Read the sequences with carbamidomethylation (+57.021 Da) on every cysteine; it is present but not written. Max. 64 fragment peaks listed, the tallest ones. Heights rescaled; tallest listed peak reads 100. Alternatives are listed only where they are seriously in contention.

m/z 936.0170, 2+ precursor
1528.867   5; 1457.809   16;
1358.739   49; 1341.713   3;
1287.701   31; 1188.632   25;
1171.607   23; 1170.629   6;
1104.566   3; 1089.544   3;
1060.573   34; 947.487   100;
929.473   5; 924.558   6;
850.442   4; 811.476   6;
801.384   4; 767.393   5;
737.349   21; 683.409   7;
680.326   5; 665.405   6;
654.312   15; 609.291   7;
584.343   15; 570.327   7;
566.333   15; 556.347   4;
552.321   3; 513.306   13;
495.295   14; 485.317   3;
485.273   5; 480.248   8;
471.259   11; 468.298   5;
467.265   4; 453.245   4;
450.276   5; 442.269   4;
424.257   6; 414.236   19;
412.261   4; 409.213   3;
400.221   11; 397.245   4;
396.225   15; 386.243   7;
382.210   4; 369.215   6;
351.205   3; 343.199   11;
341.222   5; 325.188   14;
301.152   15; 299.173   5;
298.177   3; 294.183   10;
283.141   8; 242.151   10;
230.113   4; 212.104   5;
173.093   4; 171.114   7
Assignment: LGATAVAVQLPIGAEADFK (99%)
Formula: C85H139N21O26
Monoisotopic mass: 1870.0200 Da
Bonds covered: 16 of 18
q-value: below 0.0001
Order not fixed by the main ion series: L1-G2, F18-K19
Assigned peaks: 947.49 y_9, 1358.74 y_13, 1060.57 y_10, 1287.70 y_12, 1188.63 y_11, 1171.61 y_11-NH3, 737.35 y_7, 414.24 b_5, 1457.81 y_14, 584.34 b_7, 396.23 b_5-H2O, 566.33 b_7-H2O, 301.15 int. GATA, 495.30 b_6-H2O, 325.19 b_4-H2O, 513.31 b_6, 343.20 b_4, 294.18 y_2, 242.15 b_3, 480.25 y_4, 386.24 a_5, 609.29 y_5, 683.41 b_8, 171.11 b_2, 811.48 b_9, 665.41 b_8-H2O, 924.56 b_10, 1170.63 y_11-H2O, 299.17 int. AVQ, 929.47 y_9-H2O, 680.33 y_6, 212.10 int. GAT-H2O, 341.22 int. VQL, 556.35 a_7, 412.26 int. AVQL, 230.11 int. GAT, 173.09 int. AT, 850.44 y_8, 409.21 y_3, 1341.71 y_13-NH3

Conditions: Digestion: trypsin. Analysis was carried out on Q Exactive.